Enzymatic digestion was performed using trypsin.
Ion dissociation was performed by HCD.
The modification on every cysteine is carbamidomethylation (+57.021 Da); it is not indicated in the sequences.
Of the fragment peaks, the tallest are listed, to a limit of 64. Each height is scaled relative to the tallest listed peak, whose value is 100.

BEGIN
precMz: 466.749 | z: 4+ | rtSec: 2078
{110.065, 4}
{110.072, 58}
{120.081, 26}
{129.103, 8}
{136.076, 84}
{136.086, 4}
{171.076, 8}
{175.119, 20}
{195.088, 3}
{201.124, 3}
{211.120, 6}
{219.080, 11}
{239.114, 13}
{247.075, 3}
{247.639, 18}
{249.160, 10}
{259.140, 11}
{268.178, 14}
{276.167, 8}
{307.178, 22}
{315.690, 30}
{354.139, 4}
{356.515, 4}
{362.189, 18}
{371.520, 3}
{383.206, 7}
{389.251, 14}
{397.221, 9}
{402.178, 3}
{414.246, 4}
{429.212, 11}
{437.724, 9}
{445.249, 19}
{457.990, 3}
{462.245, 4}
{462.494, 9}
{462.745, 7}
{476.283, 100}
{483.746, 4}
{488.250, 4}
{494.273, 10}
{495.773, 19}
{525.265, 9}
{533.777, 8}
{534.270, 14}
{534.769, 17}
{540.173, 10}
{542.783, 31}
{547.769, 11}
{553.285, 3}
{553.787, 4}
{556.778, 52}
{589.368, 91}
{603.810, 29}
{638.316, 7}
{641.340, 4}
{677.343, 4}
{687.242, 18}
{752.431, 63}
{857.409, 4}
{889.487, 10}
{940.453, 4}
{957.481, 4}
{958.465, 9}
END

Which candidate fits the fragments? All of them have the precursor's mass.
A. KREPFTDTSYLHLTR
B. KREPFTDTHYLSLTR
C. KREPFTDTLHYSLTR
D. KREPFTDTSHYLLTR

The peptide is KREPFTDTHYLSLTR (B). Matching b and y ions: 12 for A, 18 for B, 13 for C and 12 for D.

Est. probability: 99%
Ion assignments:
y1: 175.119
y2: 276.167
y3: 389.251
y4: 476.283
y5: 589.368
y6: 752.431
y7: 889.487
y7²⁺: 445.249
y8²⁺: 495.773
y9²⁺: 553.285
y10²⁺: 603.810
y11²⁺: 677.343
b3: 414.246
b7²⁺: 437.724
b8²⁺: 488.250
b9²⁺: 556.778
b9³⁺: 371.520
b10²⁺: 638.316
y2-NH3: 259.140
b2-NH3: 268.178
b3-NH3: 397.221
b4-NH3: 494.273
b4-NH3²⁺: 247.639
b5-NH3: 641.340
b7-NH3: 857.409
b7-NH3²⁺: 429.212
b8-H2O: 957.481
b8-NH3: 958.465
b9-H2O²⁺: 547.769
prec-H2O⁴⁺: 462.245
prec-NH3⁴⁺: 462.494
int(LS): 201.124
int(TH-CO): 211.120
int(TH): 239.114
int(DTH): 354.139
int(REP): 383.206
int(THY): 402.178
imm H: 110.072
imm F: 120.081
imm Y: 136.076
prec-NH3⁴⁺ iso1: 462.745
y9²⁺ iso1: 553.787